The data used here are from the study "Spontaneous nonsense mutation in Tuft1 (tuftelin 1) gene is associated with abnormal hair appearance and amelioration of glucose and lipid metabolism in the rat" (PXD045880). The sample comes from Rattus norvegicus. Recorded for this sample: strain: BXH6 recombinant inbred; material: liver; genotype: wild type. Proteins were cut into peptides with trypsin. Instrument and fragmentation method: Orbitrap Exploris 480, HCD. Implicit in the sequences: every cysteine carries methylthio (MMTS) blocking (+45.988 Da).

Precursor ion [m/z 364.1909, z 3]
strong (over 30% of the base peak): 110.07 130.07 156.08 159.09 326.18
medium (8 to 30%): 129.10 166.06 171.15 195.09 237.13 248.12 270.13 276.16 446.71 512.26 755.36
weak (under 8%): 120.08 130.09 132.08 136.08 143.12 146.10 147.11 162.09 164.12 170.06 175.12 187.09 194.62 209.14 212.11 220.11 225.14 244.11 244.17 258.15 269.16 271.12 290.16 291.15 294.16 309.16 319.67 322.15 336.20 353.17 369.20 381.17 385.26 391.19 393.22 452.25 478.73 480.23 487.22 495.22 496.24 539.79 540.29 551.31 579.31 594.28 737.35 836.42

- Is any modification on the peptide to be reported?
  No, there is none to report.

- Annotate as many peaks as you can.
  y1 +H (156.08); y2 +I (269.16); y3 +G (326.18); y4 +W (512.26); y6 +GW (755.36); y7++ +H (446.71); y8++ +V (496.24); b3 +VVH (336.20); b4 +G (393.22); b5 +W (579.31); b5++ (290.16); a2 (171.15); a5 (551.31); HG internal (195.09); VH-CO internal (209.14); VH internal (237.13); GW internal (244.11); VHG internal (294.16); HGW internal (381.17); VHGW internal (480.23); Imm-H (110.07); Imm-W (159.09)

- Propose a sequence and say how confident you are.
  - VVHGWWGIH (0.99)

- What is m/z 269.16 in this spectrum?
  The signal at m/z 269.16 is annotated y2: the last 2 residues (IH), charge 1+.